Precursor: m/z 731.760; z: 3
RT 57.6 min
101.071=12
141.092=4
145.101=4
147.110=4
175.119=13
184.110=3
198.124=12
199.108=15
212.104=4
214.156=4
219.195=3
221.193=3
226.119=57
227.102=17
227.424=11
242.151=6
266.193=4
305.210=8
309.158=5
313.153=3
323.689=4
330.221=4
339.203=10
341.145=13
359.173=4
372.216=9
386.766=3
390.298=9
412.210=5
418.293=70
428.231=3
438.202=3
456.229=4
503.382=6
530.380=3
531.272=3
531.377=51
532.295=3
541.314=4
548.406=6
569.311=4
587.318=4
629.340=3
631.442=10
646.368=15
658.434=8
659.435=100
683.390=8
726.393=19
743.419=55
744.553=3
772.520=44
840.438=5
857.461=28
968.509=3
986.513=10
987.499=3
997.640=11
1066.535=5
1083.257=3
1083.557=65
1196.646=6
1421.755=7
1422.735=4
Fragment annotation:
y1 +R 175.12
y5 646.37
y5^2 323.69
y6 +P 743.42
y6^2 372.22
y7 +N 857.46
y8 +E 986.51
y9 +P 1083.56
y10 +L 1196.65
y12 +PQ 1421.76
b1 +[iTRAQ8plex]-L 418.29
b2 +I 531.38
b3 +Q 659.44
b4 +I 772.52
b6 +PQ 997.64
y4-NH3 532.30
y5-NH3 629.34
y6-NH3 726.39
y7-NH3 840.44
y8-H2O 968.51
y9-NH3 1066.54
a1 390.30
a2 503.38
a3 631.44
internal PQ-CO 198.12
internal PE-CO 199.11
internal NP 212.10
internal IQ-CO 214.16
internal PQ 226.12
internal PE 227.10
internal IQ 242.15
internal NPP 309.16
internal QIP 339.20
internal PEN 341.15
internal PNF 359.17
internal PPNFL 569.31
imm Q 101.07
Candidate peptides:
  [iTRAQ8plex]-LIQIPQLPENPPNFLR, probability 99%
PTMs: an iTRAQ 8-plex tag on the N-terminus
Monoisotopic mass: 2192.2624 Da
Intensity explained: 86%
Organism: Capra hircus
Order taken from the database: P5-Q6, P12-L15

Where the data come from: Taxon: Capra hircus. The sample: strain: Anhui white goat; material: ovary; itraq mix: prepubertal and pubertal ovaries. The peptides result from digestion with trypsin. For these measurements the instrument was Q Exactive HF.